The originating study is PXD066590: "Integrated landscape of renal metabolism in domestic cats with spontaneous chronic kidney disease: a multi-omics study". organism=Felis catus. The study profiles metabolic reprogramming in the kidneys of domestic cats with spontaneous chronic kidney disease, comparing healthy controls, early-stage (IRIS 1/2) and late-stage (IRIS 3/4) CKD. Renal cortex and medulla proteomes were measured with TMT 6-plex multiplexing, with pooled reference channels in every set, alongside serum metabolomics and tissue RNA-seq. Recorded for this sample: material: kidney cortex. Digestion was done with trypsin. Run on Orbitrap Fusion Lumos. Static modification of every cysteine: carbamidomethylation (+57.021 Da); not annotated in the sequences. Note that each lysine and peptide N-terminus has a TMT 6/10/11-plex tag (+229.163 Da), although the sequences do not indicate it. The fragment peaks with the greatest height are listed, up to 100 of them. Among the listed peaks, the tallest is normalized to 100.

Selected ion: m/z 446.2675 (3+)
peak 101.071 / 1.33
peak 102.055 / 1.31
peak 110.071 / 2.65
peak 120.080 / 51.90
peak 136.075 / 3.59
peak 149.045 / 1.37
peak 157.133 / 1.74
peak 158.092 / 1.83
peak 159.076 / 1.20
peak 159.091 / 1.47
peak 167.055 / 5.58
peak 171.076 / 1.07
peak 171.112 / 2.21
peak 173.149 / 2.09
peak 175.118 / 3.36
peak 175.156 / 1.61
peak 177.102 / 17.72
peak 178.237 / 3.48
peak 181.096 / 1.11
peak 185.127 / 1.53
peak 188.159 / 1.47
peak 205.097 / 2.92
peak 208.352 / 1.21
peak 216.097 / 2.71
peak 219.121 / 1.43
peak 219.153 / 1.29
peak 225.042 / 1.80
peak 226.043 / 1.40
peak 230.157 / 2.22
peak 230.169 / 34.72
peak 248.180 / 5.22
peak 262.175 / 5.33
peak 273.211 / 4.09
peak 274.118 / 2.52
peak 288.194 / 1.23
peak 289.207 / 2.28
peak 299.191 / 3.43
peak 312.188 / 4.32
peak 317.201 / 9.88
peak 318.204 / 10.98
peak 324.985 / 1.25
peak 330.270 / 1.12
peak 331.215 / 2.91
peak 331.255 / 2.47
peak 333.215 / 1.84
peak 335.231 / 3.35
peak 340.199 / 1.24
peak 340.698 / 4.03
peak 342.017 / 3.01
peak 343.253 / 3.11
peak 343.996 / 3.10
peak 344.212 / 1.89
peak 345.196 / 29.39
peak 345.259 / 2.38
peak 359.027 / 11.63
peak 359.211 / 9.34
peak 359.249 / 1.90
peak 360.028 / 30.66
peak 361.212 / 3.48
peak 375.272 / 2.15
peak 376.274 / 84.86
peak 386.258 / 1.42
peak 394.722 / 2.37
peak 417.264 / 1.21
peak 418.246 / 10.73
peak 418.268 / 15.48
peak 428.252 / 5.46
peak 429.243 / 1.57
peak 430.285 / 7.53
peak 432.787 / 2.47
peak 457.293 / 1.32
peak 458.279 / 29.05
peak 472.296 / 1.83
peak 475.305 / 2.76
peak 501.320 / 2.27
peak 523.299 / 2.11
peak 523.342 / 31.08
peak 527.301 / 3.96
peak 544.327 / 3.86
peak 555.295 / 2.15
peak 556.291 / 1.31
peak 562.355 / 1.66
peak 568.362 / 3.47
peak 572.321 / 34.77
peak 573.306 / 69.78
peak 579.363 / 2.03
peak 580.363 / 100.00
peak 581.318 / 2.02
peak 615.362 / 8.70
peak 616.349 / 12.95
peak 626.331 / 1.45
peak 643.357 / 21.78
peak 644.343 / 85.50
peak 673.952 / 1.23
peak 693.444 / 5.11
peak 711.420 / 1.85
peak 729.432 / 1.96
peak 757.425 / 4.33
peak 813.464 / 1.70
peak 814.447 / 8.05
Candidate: DLN[+0.9840]ALGFK
Confidence in the match: almost certain, 99%
Chemical formula: C56[13C]8H103N11[15N]2O17
Precursor mass error: +0.2 ppm
Matched intensity: 66%
Bond coverage: 7 of 7
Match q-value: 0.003
Protein's organism: Felis catus
Stretches of unproven order: none
Annotation:
| m/z | ion |
|---|---|
| 376.274 | y1 |
| 523.342 | y2 |
| 262.175 | y2^2 |
| 580.363 | y3 |
| 693.444 | y4 |
| 345.196 | b1 |
| 458.279 | b2 |
| 573.306 | b3 |
| 644.343 | b4 |
| 757.425 | b5 |
| 814.447 | b6 |
| 359.249 | y1-NH3 |
| 562.355 | y3-H2O |
| 555.295 | b3-H2O |
| 626.331 | b4-H2O |
| 317.201 | a1 |
| 430.285 | a2 |
| 616.349 | a4 |
| 729.432 | a5 |
| 157.133 | internal-AL-CO |
| 171.112 | internal-LG |
| 177.102 | internal-GF-CO |
| 185.127 | internal-AL |
| 205.097 | internal-GF |
| 120.080 | immonium F |
| 230.169 | intact tag |